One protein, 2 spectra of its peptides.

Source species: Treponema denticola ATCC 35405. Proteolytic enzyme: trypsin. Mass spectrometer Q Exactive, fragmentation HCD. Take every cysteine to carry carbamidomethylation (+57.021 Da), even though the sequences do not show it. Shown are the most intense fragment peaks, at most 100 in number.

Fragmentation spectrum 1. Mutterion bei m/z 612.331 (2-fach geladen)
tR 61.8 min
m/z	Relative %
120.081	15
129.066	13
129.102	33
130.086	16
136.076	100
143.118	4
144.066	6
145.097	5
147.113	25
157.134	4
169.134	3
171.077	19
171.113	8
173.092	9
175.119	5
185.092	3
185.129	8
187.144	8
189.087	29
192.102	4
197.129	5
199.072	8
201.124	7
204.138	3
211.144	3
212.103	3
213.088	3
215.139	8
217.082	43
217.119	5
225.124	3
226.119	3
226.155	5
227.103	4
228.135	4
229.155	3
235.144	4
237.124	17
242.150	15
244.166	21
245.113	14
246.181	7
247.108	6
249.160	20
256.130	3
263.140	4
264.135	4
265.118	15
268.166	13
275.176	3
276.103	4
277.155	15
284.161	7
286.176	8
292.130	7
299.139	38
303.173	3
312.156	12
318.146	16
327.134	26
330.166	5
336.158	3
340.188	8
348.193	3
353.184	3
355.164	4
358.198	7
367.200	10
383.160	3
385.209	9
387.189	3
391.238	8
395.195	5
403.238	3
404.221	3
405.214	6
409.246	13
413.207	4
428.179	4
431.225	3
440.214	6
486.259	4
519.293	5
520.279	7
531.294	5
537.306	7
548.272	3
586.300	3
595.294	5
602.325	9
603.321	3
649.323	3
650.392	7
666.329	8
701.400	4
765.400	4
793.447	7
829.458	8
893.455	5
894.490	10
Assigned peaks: 129.102 (y1-H2O); 130.086 (y1-NH3); 136.076 (imm(Y)); 147.113 (y1); 189.087 (a2); 199.072 (b2-H2O); 217.082 (b2); 229.155 (y2-NH3); 246.181 (y2); 312.156 (b3-H2O); 330.166 (b3); 340.188 (internal LTE(+14.02)-H2O); 358.198 (internal LTE(+14.02)); 367.200 (internal E(+14.02)IQ-H2O); 385.209 (internal E(+14.02)IQ); 405.214 (internal IQY); 409.246 (y3); 413.207 (b4-H2O); 486.259 (internal TE(+14.02)IQ); 519.293 (y4-H2O); 520.279 (y4-NH3); 537.306 (y4); 548.272 (internal E(+14.02)IQY); 603.321 (parent-H2O++); 650.392 (y5); 793.447 (y6); 894.490 (y7)
Likeliest peptide: TDLTE(+14.02)IQYVK
Match probability: 90%
Alternatives: n/a

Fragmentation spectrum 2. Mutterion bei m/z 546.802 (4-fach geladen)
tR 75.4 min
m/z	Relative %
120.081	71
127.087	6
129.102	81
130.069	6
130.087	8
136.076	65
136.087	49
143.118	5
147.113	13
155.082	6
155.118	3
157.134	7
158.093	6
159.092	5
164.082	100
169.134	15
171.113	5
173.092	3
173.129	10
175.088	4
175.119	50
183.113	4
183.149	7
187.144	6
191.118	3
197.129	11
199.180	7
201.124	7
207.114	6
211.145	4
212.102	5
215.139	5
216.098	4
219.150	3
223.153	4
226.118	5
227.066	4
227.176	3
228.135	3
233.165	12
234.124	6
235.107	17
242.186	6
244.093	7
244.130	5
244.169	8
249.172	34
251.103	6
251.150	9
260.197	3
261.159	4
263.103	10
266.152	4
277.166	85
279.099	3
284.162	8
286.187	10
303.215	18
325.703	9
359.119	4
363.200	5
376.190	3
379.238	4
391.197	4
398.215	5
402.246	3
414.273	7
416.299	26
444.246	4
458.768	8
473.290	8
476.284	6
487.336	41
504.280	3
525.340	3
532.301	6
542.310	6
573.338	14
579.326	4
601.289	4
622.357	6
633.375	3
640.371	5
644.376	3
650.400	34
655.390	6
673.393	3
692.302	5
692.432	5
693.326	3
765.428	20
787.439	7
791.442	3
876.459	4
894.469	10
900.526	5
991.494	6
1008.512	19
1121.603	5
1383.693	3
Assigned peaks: 120.081 (imm(F)); 136.076 (imm(Y)); 136.087 (a1); 158.093 (y1-NH3); 164.082 (b1); 169.134 (internal PV-CO); 173.129 (internal SL-CO); 175.119 (y1); 183.113 (internal SL-H2O); 183.149 (internal IP-CO); 197.129 (internal PV); 201.124 (internal SL); 207.114 (internal YA-CO); 211.145 (internal IP); 216.098 (internal NE-CO); 228.135 (internal IN); 233.165 (internal FI-CO); 235.107 (internal YA); 242.186 (internal LK); 244.093 (internal NE); 244.130 (internal KD); 244.169 (y4++); 249.172 (a2); 251.103 (internal DY-CO); 261.159 (internal FI); 263.103 (internal DF); 266.152 (internal PVS-H2O); 277.166 (b2); 279.099 (internal DY); 284.162 (internal PVS); 286.187 (y2-NH3); 303.215 (y2); 325.703 (y5++); 359.119 (internal NED); 376.190 (internal DFI); 391.197 (internal KDF); 416.299 (y3); 444.246 (internal SLKD); 458.768 (b8++); 473.290 (b4); 476.284 (internal YAIK); 487.336 (y4); 504.280 (internal LKDF); 525.340 (internal PVSLK); 532.301 (b9++); 542.310 (b5-H2O); 633.375 (y5-NH3); 640.371 (internal PVSLKD); 650.400 (y5); 655.390 (b6-H2O); 765.428 (y6); 876.459 (y7-H2O); 894.469 (y7); 991.494 (y8-NH3); 1008.512 (y8); 1121.603 (y9); 1383.693 (y11)
Likeliest peptide: (+26.02)-HIPVSLKDFINEDYAIKR
Match probability: 85%
Alternatives: another sequence or form (15%)

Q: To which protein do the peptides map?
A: Lipoprotein, putative (TDE_1072, Q73NT0).

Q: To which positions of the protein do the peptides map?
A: HIPVSLKDFINEDYAIKR (690-707), TDLTEIQYVK (761-770).

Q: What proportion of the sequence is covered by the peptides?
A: Residues covered: 28; residues in the protein: 871; coverage: 3%.